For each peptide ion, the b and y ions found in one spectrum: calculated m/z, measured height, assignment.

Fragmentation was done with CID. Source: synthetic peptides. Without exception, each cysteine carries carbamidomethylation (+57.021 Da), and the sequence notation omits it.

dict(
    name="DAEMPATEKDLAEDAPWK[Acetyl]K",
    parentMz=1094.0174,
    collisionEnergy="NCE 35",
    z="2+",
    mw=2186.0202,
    masses=[316.114,317.218,447.154,503.298,544.207,600.350,601.274,615.244,671.388,716.292,786.414,794.346,822.417,845.335,870.944,915.457,936.464,973.430,986.494,1000.985,1020.965,1036.504,1099.578,1201.541,1214.605,1272.578,1342.700,1401.620,1471.743,1516.647,1572.790,1587.684,1643.828,1684.737,1740.880,1870.816,1871.921],
    heights=[30,50,30,110,30,490,160,30,960,40,190,10,20,80,1000,180,600,60,210,130,130,670,50,180,280,110,220,140,100,750,80,180,40,20,210,40,40],
    ion=["b3","y2","b4","y3","b5","y4","b11^2","b6","y5","b7","y6","b15^2","y14^2","b8","y15^2","y7","y16^2","b9","y8","y17^2","b18^2","y18^2","y9","b11","y10","b12","y11","b13","y12","b14","y13","b15","y14","b16","y15","b17","y16"]
)

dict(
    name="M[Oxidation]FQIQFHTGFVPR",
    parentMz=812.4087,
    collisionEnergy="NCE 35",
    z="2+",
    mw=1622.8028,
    masses=[272.172,295.111,338.692,371.240,407.222,423.170,480.756,518.309,525.247,536.254,544.785,553.758,575.330,601.327,627.292,664.312,665.357,676.378,725.353,738.891,948.440,960.505,1049.487,1088.564,1106.509,1201.648,1253.577,1329.706,1352.646,1449.698],
    heights=[410,150,30,260,20,510,40,160,40,220,50,40,650,130,40,100,410,790,20,70,370,900,300,1000,90,550,300,100,600,30],
    ion=["y2","b2","y6^2","y3","y7^2","b3","y8^2","y4","b8^2","b4","y9^2","b9^2","y5","y10^2","b10^2","b5","y11^2","y6","b12^2","y12^2","b7","y8","b8","y9","b9","y10","b10","y11","b11","b12"]
)

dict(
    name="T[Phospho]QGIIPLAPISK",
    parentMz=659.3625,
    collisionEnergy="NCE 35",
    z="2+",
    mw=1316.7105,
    masses=[234.145,310.080,367.101,444.282,480.185,515.319,568.856,593.269,628.403,725.456,803.406,838.540,874.443,951.624,1008.645,1084.580],
    heights=[20,50,20,230,180,90,20,330,10,1000,30,570,100,60,130,10],
    ion=["y2","b2","b3","y4","b4","y5","y11^2","b5","y6","y7","b7","y8","b8","y9","y10","b10"]
)

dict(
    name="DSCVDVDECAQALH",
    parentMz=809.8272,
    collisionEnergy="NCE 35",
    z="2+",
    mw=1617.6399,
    masses=[269.161,340.198,363.097,462.165,468.257,472.201,521.735,539.294,577.192,579.248,628.782,676.261,699.324,708.798,752.314,791.288,828.367,920.330,943.394,1042.462,1080.361,1151.398,1157.489,1256.558,1279.457,1350.494,1463.578],
    heights=[41,163,143,102,102,20,20,122,143,41,20,367,286,163,367,184,224,122,1000,265,61,102,633,122,163,41,102],
    ion=["y2","y3","b3","b4","y4","y8^2","y9^2","y5","b5","y10^2","y11^2","b6","y6","y12^2","y13^2","b7","y7","b8","y8","y9","b9","b10","y10","y11","b11","b12","b13"]
)

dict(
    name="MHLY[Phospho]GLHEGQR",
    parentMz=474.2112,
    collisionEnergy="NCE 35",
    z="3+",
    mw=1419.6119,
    masses=[175.119,245.124,269.107,313.654,341.625,360.199,370.196,382.191,398.167,398.707,466.696,489.242,520.221,531.217,559.728,576.763,623.757,625.220,626.300,645.293,682.242,795.326,796.406],
    heights=[70,20,240,120,20,190,20,100,20,30,70,150,420,50,20,1000,20,90,60,240,20,40,30],
    ion=["y1","y4^2","b2","y5^2","b5^2","y3","y6^2","b3","b6^2","y7^2","b7^2","y4","y8^2","b8^2","b9^2","y9^2","b10^2","b4","y5","y10^2","b5","b6","y7"]
)

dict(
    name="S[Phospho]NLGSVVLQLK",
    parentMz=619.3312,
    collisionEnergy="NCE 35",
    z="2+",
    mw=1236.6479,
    masses=[260.197,282.049,388.255,395.133,452.154,478.811,501.340,539.186,600.408,638.255,699.476,737.323,786.508,843.530,850.407,956.614,978.466,1091.550],
    heights=[170,110,340,360,120,70,660,70,660,30,380,90,280,1000,40,110,100,70],
    ion=["y2","b2","y3","b3","b4","y9^2","y4","b5","y5","b6","y6","b7","y7","y8","b8","y9","b9","b10"]
)

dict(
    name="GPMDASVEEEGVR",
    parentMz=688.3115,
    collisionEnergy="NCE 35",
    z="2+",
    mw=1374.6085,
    masses=[274.187,286.122,331.209,401.149,460.251,472.186,488.241,559.218,589.294,611.274,658.286,659.801,718.337,787.329,817.405,904.437,916.372,975.474,1045.414,1090.501,1102.436,1201.504,1221.542],
    heights=[20,30,110,180,150,190,30,90,290,40,200,110,810,60,500,1000,50,390,70,310,20,90,90],
    ion=["y2","b3","y3","b4","y4","b5","y9^2","b6","y5","y11^2","b7","y12^2","y6","b8","y7","y8","b9","y9","b10","y10","b11","b12","y11"]
)

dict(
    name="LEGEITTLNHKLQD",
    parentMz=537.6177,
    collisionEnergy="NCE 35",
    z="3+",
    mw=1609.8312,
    masses=[243.134,300.155,429.198,434.238,484.762,503.282,591.828,618.833,640.341,656.349,684.859,739.404,749.381,754.384],
    heights=[130,10,20,10,30,30,110,40,10,40,1000,20,290,40],
    ion=["b2","b3","b4","y7^2","y8^2","y4","y10^2","b11^2","y5","y11^2","y12^2","b13^2","y13^2","y6"]
)

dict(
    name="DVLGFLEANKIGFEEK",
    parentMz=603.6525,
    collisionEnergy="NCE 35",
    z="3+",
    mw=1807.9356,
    masses=[215.103,328.187,532.277,544.293,582.798,609.288,639.340,712.875,722.372,741.385,797.927,1087.578],
    heights=[50,20,100,30,10,20,60,60,20,430,1000,10],
    ion=["b2","b3","b5","b10^2","y10^2","y5","y11^2","y12^2","y6","y13^2","y14^2","b10"]
)

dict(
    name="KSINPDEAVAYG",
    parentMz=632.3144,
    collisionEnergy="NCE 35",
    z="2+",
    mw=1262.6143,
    masses=[239.103,310.140,443.261,477.748,513.267,594.798,609.288,784.384,821.368,855.421,954.489,1025.526],
    heights=[90,40,30,60,170,1000,10,10,30,30,170,400],
    ion=["y2","y3","b4","b9^2","b10^2","b11^2","y6","b7","y8","b8","b9","b10"]
)

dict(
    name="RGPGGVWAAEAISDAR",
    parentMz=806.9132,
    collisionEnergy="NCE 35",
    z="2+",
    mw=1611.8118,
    masses=[246.156,368.204,448.215,491.249,524.294,526.767,626.825,632.336,710.373,719.857,761.379,781.410,832.416,852.448,903.453,981.490,1052.527,1089.532,1165.611,1252.643,1367.670,1399.696,1438.707,1456.718],
    heights=[240,10,20,20,20,20,10,140,30,10,20,30,10,20,20,170,60,30,70,20,1000,20,50,80],
    ion=["y2","b4","y4","b10^2","b6","b11^2","b13^2","y6","b7","b15^2","y7","b8","y8","b9","y9","b10","b11","y10","b12","b13","b14","y14","b15","y15"]
)